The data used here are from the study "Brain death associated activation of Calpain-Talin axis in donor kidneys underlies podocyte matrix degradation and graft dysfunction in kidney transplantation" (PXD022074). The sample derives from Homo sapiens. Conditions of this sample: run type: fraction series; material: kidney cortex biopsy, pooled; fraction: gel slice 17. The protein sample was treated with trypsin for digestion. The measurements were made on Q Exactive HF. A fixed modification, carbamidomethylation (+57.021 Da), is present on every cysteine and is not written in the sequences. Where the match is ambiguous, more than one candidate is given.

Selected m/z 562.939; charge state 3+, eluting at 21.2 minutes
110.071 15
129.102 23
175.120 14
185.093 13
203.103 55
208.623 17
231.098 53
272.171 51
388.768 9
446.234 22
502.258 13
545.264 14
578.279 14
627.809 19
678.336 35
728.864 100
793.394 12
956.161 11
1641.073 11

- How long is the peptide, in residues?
  A total of 15 residues.

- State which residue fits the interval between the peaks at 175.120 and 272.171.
  Gap of 97.051 observed, consistent with residue mass 97.053 for proline (P).

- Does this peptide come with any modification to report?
  No.

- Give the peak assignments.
  175.120: y1 +R, 272.171: y2 +P, 446.234: y4 +SS, 578.279: y10++, 627.809: y11++ +V, 678.336: y12++ +T, 728.864: y13++ +T, 793.394: y14++ +E, 231.098: b2 +TE, 203.103: a2, 185.093: int(SP), 110.071: imm H

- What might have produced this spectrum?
  TETTVTRHEADSSPR 0.99